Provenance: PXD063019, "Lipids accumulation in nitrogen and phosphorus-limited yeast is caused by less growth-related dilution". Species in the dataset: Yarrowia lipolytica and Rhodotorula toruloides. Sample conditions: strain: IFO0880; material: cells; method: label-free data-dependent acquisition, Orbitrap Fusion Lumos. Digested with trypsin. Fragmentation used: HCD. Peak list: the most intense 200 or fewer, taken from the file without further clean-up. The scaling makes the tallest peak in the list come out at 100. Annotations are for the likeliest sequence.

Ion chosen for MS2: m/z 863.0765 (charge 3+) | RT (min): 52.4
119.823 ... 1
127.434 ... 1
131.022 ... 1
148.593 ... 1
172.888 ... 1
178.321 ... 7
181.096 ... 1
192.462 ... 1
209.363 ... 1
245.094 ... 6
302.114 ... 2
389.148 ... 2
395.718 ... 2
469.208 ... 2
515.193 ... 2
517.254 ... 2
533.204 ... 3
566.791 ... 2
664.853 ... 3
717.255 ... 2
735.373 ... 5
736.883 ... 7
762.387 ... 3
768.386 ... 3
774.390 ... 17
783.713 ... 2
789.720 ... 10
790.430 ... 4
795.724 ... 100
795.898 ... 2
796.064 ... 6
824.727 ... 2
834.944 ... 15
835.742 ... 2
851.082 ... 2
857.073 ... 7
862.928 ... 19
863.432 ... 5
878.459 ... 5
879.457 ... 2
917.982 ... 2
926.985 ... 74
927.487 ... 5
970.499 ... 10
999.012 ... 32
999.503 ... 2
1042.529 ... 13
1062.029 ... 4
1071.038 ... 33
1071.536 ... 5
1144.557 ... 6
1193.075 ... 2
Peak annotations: 790.430 y7; 395.718 y7 2+; 566.791 y11 2+; 664.853 y13 2+; 736.883 y15 2+; 834.944 y17 2+; 878.459 y18 2+; 926.985 y19 2+; 970.499 y20 2+; 999.012 y21 2+; 1042.529 y22 2+; 1071.038 y23 2+; 1144.557 y24 2+; 1193.075 y25 2+; 795.724 y25 3+; 917.982 y19-H2O 2+; 1062.029 y23-H2O 2+; 717.255 b8-H2O; 857.073 precursor-H2O 3+; 245.094 int PM[+15.9949]; 302.114 int PM[+15.9949]G; 389.148 int SPM[+15.9949]G; 533.204 int PM[+15.9949]GSGS; 796.064 y25 3+ isotope; 927.487 y19 2+ isotope; 1071.536 y23 2+ isotope
Top candidate: DSPM[+15.9949]GSGSPSPVGSPVVGADGSAPFRR
Match probability: 0.99
Modified residues: oxidation on M4
Monoisotopic mass: 2586.2133 Da
Mass error: -2.2 ppm
Explained intensity: 78%
Cleavages seen: 13 of 26
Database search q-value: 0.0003
Order not fixed by the main ion series: D1-S2, P11-V12, G13-S14, P15-V16, V17-D20, G21-R27